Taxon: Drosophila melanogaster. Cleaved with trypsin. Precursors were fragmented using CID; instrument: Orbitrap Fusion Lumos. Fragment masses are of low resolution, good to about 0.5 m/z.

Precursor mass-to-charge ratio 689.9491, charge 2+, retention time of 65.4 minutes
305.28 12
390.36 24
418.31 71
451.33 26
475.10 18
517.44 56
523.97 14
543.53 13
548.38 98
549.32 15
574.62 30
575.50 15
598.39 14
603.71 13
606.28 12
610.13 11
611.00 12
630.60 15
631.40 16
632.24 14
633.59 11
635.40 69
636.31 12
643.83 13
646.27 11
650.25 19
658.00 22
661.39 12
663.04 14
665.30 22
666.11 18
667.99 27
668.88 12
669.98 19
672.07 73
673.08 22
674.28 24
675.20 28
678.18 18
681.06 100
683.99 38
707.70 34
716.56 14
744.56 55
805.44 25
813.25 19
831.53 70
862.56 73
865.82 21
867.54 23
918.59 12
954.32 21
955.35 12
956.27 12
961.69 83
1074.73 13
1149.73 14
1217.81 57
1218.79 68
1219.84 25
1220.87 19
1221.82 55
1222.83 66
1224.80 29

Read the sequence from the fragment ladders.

The precursor's neutral mass is 1377.884 Da, given m/z 689.9491 and charge 2+.

The y ladder begins at 19.018 (water plus a proton) and is read from the C-terminus:
y1 451.33: +432.31 = K(+304.21)
y2 548.38: +97.05 = P
y3 635.40: +87.02 = S
y5 805.44: +170.04 = possibly A + V, or G + L/I (order not shown)
y6 862.56: +57.12 = G
y7 961.69: +99.13 = V
Delta mass, final y ion to intact peptide (MH+): 417.20 = L/I with the terminal +304.21

b series | from N-terminus | start H+ (1.007):
b1 418.31: +417.30 = L/I with the terminal +304.21
b2 517.44: +99.13 = V
b? 631.40: +113.96 = maybe N, or G + G
b? 744.56: +113.16 = L/I
b? 831.53: +86.97 = S
The last b ion falls 529.35 short of MH+ minus water, which corresponds to possibly K(+304.21) + P (order not shown)

The complement of y 805.44 lies 56.94 from b 631.40: G

Calculated mass 1377.884 Da; matched peptide (+304.21)-LVGGISPK(+304.21). The steps do not tell L from I, so the letters chosen there are not shown by the ladders.

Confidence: confident
Matched peaks: 681.06 (prec-H2O 2+); 548.38 (y2); 961.69 (y7); 862.56 (y6); 418.31 (b1); 831.53 (b6); 635.40 (y3); 517.44 (b2); 744.56 (b5); 451.33 (y1); 805.44 (y5); 390.36 (a1); 631.40 (b4); 549.32 (y2 M+1); 636.31 (y3 M+1)